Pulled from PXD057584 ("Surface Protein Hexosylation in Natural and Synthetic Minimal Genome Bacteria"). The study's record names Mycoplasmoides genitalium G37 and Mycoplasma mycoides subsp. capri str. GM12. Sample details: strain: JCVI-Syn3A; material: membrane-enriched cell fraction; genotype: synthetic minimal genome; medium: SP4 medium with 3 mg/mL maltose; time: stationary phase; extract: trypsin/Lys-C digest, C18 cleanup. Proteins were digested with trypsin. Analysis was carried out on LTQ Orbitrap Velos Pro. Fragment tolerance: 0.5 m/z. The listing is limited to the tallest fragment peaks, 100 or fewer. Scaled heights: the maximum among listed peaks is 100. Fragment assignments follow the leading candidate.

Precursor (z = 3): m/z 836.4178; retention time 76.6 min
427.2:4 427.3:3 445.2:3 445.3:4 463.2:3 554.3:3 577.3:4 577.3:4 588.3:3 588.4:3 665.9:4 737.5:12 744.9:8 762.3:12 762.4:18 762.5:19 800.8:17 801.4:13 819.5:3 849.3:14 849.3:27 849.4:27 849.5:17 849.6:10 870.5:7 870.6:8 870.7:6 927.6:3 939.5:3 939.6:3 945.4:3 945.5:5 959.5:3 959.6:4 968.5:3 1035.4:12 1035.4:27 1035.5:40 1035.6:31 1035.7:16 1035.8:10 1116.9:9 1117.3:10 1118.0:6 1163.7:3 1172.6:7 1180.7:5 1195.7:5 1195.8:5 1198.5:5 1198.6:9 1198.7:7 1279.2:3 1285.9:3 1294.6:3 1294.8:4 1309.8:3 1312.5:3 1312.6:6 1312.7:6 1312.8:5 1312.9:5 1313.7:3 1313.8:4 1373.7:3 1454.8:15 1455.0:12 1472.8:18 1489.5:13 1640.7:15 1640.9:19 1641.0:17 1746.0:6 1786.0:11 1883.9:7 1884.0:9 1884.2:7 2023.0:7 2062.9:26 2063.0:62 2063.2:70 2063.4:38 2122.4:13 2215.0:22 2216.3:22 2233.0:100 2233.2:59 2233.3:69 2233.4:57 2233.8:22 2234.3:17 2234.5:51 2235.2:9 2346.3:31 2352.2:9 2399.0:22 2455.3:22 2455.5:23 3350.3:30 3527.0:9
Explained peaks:
y5 577.3
y7 762.5
y8 849.4
y9 1035.5
y10 1198.6
y11 1312.7
y18 2063.2
b5 445.3
b12 1195.8
b13 1309.8
b14 1472.8
b16 1746.0
y10-H2O 1180.7
y11-H2O 1294.6
b5-H2O 427.2
b14-H2O 1454.8
b15-H2O 1640.9
First choice: GVSNSPLTKPTINYWSGQDSLDK - 90%
Modifications: none
Calculated mass: 2506.2340 Da
Share of listed intensity explained: 17%
Bond coverage: 7 of 22